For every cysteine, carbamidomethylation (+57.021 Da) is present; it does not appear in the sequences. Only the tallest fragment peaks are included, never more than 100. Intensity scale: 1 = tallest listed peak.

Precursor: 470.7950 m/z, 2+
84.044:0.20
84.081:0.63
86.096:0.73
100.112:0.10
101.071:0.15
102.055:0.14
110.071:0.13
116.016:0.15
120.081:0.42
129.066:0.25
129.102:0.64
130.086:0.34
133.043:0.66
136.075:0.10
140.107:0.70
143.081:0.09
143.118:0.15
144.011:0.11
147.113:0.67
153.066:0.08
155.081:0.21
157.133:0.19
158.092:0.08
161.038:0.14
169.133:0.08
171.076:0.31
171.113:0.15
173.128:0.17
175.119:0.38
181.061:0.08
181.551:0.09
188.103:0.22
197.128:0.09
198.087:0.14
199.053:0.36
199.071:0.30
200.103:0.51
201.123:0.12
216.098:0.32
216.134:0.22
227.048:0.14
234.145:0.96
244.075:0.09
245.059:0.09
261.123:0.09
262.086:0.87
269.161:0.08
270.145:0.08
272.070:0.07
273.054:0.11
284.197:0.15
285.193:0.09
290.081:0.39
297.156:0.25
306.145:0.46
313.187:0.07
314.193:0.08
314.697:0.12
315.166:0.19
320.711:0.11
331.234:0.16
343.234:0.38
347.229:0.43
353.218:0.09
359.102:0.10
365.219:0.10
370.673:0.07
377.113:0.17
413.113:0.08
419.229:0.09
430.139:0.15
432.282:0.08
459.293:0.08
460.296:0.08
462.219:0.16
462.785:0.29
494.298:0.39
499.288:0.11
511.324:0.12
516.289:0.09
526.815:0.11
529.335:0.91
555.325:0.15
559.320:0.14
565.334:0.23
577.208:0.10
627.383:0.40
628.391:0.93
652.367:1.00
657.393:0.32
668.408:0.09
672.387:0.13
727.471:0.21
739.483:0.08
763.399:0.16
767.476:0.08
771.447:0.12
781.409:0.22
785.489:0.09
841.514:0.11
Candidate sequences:
1) VK[Propionyl]TNVPVK: low
Measured neutral mass: 939.575 Da
Matched peaks:
m/z 84.08: imm(K-NH3)
m/z 129.10: y1-H2O
m/z 130.09: y1-NH3
m/z 147.11: y1
m/z 284.20: b2
m/z 343.23: y3
m/z 499.29: b4
m/z 657.39: y6
m/z 841.51: y7

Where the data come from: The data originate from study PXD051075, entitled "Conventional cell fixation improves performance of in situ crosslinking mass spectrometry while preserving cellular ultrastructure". The study covers Escherichia coli and Homo sapiens. Conditions of this sample: strain: A549; material: cells; treatment: 4% formaldehyde fixation; dose: 1 mM labeling reagent; time: 30 min labeling; medium: Ham's F-12K with 10% FBS. The digestion used trypsin. Which instrument and fragmentation? Orbitrap Eclipse and HCD.